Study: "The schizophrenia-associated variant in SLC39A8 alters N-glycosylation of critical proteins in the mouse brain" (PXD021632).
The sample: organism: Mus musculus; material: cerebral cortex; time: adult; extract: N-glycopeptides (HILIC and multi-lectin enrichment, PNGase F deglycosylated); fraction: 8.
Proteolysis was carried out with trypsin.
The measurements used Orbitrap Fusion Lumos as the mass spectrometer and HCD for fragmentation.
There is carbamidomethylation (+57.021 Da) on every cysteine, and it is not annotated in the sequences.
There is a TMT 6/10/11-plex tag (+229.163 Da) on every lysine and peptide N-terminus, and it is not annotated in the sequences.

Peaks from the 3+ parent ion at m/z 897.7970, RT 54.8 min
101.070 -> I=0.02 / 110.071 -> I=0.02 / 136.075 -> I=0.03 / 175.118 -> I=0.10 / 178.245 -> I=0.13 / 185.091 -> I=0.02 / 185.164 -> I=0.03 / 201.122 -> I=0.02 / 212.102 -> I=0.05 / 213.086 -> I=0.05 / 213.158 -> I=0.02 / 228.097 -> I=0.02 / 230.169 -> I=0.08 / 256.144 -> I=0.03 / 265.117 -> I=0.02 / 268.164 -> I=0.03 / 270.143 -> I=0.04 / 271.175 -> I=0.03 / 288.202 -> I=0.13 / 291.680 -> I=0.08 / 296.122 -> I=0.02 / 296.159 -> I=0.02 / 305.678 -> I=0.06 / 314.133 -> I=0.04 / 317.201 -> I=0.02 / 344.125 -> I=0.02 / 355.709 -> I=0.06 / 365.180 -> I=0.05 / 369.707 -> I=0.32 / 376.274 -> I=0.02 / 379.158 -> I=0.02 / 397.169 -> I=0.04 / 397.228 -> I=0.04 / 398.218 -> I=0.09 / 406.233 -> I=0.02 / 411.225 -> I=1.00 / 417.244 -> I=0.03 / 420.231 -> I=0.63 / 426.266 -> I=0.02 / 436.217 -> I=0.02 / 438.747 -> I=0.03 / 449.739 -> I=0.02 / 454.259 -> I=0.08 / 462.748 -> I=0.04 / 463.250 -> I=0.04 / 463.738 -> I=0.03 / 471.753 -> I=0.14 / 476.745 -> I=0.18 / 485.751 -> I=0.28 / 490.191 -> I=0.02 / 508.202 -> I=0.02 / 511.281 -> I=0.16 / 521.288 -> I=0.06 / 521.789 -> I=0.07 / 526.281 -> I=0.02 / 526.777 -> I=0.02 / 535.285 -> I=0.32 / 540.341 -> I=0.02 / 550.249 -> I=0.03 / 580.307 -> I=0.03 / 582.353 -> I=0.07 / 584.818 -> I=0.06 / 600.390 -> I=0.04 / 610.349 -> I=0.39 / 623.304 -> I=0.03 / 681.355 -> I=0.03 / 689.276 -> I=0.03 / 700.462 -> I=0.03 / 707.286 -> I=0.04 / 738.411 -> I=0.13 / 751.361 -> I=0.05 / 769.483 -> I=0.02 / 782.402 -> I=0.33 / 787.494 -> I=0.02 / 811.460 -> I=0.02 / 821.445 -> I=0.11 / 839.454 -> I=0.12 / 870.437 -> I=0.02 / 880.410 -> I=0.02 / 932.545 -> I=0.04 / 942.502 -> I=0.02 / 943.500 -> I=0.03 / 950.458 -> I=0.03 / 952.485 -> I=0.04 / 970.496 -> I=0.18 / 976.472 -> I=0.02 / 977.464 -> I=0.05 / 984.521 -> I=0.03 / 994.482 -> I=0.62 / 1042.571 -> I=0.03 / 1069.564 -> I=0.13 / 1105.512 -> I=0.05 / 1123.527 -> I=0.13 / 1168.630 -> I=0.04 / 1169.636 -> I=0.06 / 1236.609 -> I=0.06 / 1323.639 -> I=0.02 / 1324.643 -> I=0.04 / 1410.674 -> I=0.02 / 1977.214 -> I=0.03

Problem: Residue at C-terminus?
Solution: That is arginine (R).

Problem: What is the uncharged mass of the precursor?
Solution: The m/z less the proton mass (1.00728), all multiplied by 3, is 2690.369 Da.

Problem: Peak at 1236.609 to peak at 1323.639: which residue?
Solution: The gap amounts to 87.030; the matching residue is serine (S) at residue mass 87.032.

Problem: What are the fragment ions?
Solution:
* 175.118 = y1
* 288.202 = y2
* 417.244 = y3
* 580.307 = y4
* 681.355 = y5
* 782.402 = y6
* 994.482 = y8
* 1123.527 = y9
* 1236.609 = y10
* 1323.639 = y11
* 1410.674 = y12
* 317.201 = b1
* 454.259 = b2
* 511.281 = b3
* 256.144 = b3++
* 610.349 = b4
* 305.678 = b4++
* 738.411 = b5
* 369.707 = b5++
* 839.454 = b6
* 420.231 = b6++
* 970.496 = b7
* 485.751 = b7++
* 1069.564 = b8
* 535.285 = b8++
* 1168.630 = b9
* 584.818 = b9++
* 271.175 = y2-NH3
* 880.410 = y7-NH3
* 976.472 = y8-H2O
* 1105.512 = y9-H2O
* 821.445 = b6-H2O
* 411.225 = b6-H2O++
* 952.485 = b7-H2O
* 476.745 = b7-H2O++
* 526.281 = b8-H2O++
* 426.266 = a2
* 582.353 = a4
* 811.460 = a6
* 942.502 = a7
* 185.091 = int(PN(+0.98)-CO)
* 185.164 = int(VL-CO)
* 201.122 = int(LS)
* 213.086 = int(PN(+0.98))
* 213.158 = int(VL)
* 265.117 = int(TY)
* 296.122 = int(PN(+0.98)T-H2O)
* 314.133 = int(PN(+0.98)T)
* 707.286 = int(PN(+0.98)TTYE)
* 101.070 = immonium Q
* 110.071 = immonium H
* 136.075 = immonium Y
* 230.169 = intact tag
* 526.777 = b8-H2O++ isotope
* 943.500 = a7 isotope
* 1324.643 = y11 isotope

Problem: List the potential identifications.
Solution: SHGVQTMVVLSSLEPN(+0.98)TTYEIR, 0.99

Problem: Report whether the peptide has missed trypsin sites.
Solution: The peptide contains none.

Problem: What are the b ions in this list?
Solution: b1, b2, b3, b4, b5, b6, b7, b8 and b9.

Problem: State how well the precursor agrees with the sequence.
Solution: Error -3.6 ppm vs. calculated m/z 897.8002.

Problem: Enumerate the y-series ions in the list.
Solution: y1, y2, y3, y4, y5, y6, y8, y9, y10, y11 and y12.